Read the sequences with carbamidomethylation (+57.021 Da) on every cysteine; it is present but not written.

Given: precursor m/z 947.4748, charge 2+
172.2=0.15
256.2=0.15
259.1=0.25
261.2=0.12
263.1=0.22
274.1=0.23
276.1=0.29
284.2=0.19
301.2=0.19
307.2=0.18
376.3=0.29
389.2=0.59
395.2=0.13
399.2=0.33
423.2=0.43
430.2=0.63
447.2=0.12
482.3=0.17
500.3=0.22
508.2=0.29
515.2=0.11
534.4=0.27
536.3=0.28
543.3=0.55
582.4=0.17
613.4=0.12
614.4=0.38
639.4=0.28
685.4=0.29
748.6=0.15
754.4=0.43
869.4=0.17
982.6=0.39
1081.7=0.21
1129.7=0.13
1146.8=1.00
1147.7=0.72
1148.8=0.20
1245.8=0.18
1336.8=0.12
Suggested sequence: LCDFIVPWDTLSATQK, high
Mods: only the fixed ones
Mass error: +0.4 ppm
Intensity explained: 38%
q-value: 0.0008
Residues the ladder does not order: L1-C2, P7-L11, S12-A13, T14-K16
Peak assignments: {"y(3)": 376.3, "y(5)": 534.4, "y(10)": 1146.8, "y(11)": 1245.8, "b(2)": 274.1, "b(3)": 389.2, "b(4)": 536.3, "y(10)-17": 1129.7, "b(2)-18": 256.2, "a(4)": 508.2, "y(7) or b(6)": 748.6, "y(10) M+1": 1147.7}

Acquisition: Enzymatic digestion was performed using trypsin. Fragmentation method: HCD. Fragment tolerance: 0.5 m/z.